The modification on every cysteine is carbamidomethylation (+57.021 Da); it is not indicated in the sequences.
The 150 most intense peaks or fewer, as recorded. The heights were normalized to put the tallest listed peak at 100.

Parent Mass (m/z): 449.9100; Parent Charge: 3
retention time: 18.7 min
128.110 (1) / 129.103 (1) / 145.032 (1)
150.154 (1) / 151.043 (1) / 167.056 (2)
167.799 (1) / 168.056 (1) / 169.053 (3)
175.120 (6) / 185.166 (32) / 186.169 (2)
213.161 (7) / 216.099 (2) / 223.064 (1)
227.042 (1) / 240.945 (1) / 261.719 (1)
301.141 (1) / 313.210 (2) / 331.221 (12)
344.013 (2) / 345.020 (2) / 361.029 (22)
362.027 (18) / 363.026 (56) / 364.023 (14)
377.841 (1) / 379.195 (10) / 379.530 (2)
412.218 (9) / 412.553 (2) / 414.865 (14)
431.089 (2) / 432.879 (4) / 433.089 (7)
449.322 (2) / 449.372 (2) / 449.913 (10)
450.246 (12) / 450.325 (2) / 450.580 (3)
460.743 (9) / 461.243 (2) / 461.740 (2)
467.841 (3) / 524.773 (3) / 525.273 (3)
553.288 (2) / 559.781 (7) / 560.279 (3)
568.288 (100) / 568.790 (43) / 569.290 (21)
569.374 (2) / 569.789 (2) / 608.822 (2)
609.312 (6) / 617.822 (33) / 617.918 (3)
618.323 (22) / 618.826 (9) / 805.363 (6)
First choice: IVSQKQMSDRR
Estimated confidence: 99%
Formula: C54H98N20O18S
Error: -0.5 ppm
Matched intensity: 67%
Source protein: Ras-related protein Rab-11A (RAB11A, P62491)
Location: 175-185
Precursor neutral mass: 1346.708 Da
Residues the ladder does not order: K5-D9
Annotated peaks: y1 (175.12), a2 (185.17), a2 M+1 (186.17), b2 (213.16), int(SQ) (216.10), y2-18 (313.21), y2 (331.22), y9^3 (379.20), y9^3 M+1 (379.53), y10^3 (412.22), y10^3 M+1 (412.55), p^3 (449.91), p^3 M+1 (450.25), p^3 M+2 (450.58), y7^2 (460.74), y7^2 M+1 (461.24), y7^2 M+2 (461.74), y8^2 (524.77), y8^2 M+1 (525.27), y9-17^2 (559.78), y9-17^2 M+1 (560.28), y9^2 (568.29), y9^2 M+1 (568.79), y9^2 M+2 (569.29), y9^2 M+3 (569.79), y10-18^2 (608.82), y10-17^2 (609.31), y10^2 (617.82), y10^2 M+1 (618.32), y10^2 M+2 (618.83)

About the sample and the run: The specimen is from Homo sapiens. Enzymatic digestion was performed using trypsin. For these spectra the fragmentation method was HCD.